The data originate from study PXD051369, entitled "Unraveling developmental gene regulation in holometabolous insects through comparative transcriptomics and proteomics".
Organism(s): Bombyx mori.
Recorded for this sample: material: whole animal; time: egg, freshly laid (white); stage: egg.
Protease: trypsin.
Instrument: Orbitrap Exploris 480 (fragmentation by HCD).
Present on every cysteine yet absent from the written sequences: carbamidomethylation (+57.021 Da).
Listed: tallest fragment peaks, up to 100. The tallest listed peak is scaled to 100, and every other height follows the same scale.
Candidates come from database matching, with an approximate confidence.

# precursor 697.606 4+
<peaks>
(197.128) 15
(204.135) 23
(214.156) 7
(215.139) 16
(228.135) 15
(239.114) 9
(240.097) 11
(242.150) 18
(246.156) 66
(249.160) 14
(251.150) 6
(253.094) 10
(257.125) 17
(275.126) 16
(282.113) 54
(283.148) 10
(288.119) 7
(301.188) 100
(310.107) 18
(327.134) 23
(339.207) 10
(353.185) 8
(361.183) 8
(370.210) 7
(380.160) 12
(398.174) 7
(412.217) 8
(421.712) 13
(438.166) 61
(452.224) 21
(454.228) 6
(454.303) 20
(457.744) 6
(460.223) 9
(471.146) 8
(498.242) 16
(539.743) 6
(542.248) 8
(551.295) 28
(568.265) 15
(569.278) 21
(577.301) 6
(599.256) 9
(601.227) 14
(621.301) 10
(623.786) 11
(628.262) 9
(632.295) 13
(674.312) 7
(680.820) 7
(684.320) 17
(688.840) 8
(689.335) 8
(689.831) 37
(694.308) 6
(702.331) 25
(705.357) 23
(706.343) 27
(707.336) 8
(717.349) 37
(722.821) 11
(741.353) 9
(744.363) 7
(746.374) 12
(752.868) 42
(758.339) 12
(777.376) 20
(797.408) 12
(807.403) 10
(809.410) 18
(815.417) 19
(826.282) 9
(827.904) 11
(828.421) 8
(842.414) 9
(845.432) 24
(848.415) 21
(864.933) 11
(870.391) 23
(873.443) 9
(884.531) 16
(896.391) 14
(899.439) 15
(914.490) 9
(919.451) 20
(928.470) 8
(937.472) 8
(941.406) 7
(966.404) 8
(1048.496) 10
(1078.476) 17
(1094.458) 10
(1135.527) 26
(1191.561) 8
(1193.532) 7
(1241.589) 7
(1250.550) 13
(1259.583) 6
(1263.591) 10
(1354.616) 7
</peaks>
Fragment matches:
197.13  b2-H2O
215.14  b2
242.15  internal LAG
246.16  y2
288.12  internal SEA
361.18  y3
370.21  internal QQL
460.22  y9++
498.24  y4
542.25  b5-H2O
568.27  y11++
569.28  y5
623.79  y12-NH3++
632.30  y12++
684.32  b7-H2O
688.84  y13++
689.34  y13++ isotope
702.33  b7
706.34  y6
717.35  y14++
744.36  y15-NH3++
752.87  y15++
777.38  y7
797.41  b8-H2O
809.41  y16++
815.42  b8
848.42  y8
864.93  y17-NH3++
873.44  y17++
914.49  b9
919.45  y9
928.47  y18-H2O++
937.47  y18++
1048.50  y10
1135.53  y11
1263.59  y12
Rank 1: LTESEAALVQQLAGLQSEAAAHAHDAR
Est. probability: 0.99
Not ruled out: none found
Modifications: none
Bond coverage: 20 of 26
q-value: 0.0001
Neutral mass: 2786.395 Da